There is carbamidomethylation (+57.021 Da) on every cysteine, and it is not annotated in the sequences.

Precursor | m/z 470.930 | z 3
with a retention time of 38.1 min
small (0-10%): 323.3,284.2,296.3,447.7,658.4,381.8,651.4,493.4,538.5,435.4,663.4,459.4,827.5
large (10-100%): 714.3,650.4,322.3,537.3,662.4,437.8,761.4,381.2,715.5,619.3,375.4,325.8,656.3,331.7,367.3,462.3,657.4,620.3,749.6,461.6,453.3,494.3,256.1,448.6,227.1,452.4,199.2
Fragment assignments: 537.3 y4; 650.4 y5 +L; 325.8 y5^2; 749.6 y6 +V; 375.4 y6^2; 459.4 y8^2 +PA; 494.3 b4; 296.3 b5^2 +P; 662.4 b6 +A; 331.7 b6^2; 761.4 b7 +V; 381.2 b7^2; 437.8 b8^2 +L; 538.5 y4+i; 651.4 y5+i; 663.4 b6+i
Best candidate: HLNEPAVLYNLK (confidence 0.85)
PTMs: none
Chemical formula: C65H103N17O18
Intensity explained: 50%
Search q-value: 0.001
Protein match: Myosin-3 (Myh3, P13541)
Position in protein: 96-107
Organism: Mus musculus

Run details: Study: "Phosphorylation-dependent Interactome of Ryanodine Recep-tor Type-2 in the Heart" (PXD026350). The sample derives from Mus musculus. The study maps proteins that bind the cardiac ryanodine receptor RyR2 in mouse ventricles and asks how phosphorylation at serine 2814 changes these interactions. Wild-type ventricular lysates were pulled down with anti-RyR2 antibody, IgG isotype control or beads only. Parallel anti-RyR2 pull-downs were done from wild-type, S2814A (non-phosphorylatable) and S2814D (phosphomimetic) knock-in mice. The sample: material: heart ventricle lysate; treatment: anti-RyR2 antibody. Cleavage enzyme: trypsin. The peptide ions were fragmented by CID; the mass spectrometer was LTQ Orbitrap Discovery. Low-resolution MS/MS; allow 0.5 m/z on fragment masses.